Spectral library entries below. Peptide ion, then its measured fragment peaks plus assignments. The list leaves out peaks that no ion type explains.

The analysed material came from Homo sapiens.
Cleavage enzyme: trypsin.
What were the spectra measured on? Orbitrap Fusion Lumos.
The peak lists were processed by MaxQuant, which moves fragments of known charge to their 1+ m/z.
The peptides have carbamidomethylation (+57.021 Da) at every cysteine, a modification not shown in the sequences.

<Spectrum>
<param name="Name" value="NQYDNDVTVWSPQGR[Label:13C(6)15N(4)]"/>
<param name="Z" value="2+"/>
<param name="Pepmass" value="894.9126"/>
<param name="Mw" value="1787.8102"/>
<mass>226.081 243.108 467.260 554.292 740.372 839.439 940.486 1039.556 1383.645 1546.711</mass>
<height>9 34 53 44 63 26 100 17 32 47</height>
<ion>"b2-NH3" "b2" "y4" "y5" "y6" "y7" "y8" "y9" "y12" "y13"</ion>
</Spectrum>
Estimated confidence: secure, 99%

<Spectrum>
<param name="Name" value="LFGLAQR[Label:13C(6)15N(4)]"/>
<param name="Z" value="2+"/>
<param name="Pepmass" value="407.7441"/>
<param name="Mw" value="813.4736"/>
<mass>120.081 185.127 205.097 233.165 261.160 313.187 318.181 351.203 384.223 497.308 554.329 701.397</mass>
<height>22 4 1 31 6 2 4 2 10 6 100 39</height>
<ion>"imm(F)" "y1" "internal-FG" "a2" "b2" "y2" "b3" "y6^2" "y3" "y4" "y5" "y6"</ion>
</Spectrum>
Estimated confidence: secure, 99%

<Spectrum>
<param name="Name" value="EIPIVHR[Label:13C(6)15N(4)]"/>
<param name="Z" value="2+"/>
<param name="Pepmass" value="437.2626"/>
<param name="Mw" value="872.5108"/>
<mass>185.128 215.139 243.134 322.187 421.255 534.339 631.392</mass>
<height>8 23 4 8 16 8 100</height>
<ion>"y1" "a2" "b2" "y2" "y3" "y4" "y5"</ion>
</Spectrum>
Estimated confidence: probable, 95%

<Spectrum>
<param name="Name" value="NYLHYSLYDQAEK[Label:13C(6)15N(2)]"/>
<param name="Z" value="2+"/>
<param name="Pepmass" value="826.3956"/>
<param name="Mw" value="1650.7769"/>
<mass>110.071 155.127 250.119 278.115 391.198 528.256 687.844 761.354 817.394 961.472 1124.536 1261.596 1651.786</mass>
<height>11 6 10 10 13 12 11 8 10 22 49 72 100</height>
<ion>"imm(H)" "y1" "a2" "b2" "b3" "b4" "y11^2" "y6" "prec-H2O^2" "y8" "y9" "y10" "prec"</ion>
</Spectrum>
Estimated confidence: secure, 99%